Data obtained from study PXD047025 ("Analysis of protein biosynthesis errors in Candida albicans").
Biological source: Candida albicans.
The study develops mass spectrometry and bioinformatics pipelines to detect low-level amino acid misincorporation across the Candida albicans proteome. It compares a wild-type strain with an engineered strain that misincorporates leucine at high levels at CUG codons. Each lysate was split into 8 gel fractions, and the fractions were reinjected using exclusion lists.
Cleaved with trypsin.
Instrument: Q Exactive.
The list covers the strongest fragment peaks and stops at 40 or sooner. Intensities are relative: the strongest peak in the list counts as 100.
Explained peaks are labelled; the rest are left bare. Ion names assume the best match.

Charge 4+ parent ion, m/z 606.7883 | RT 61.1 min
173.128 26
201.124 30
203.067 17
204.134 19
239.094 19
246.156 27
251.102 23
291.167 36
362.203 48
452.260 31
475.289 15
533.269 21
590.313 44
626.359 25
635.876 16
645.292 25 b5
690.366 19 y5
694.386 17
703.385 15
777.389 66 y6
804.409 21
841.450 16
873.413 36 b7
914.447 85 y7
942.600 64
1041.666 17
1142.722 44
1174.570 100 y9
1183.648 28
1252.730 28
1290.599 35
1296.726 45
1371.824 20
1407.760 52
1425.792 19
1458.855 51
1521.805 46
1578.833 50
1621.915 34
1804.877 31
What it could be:
1) KLDC[+57.0215]QLDYVDPYHSIESWR	probable, 90%
PTMs: carbamidomethylation on C4; Molecular formula: C108H158N28O34S; Monoisotopic mass: 2423.1216 Da; Share of listed intensity explained: 24%; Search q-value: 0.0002; Organism: Candida albicans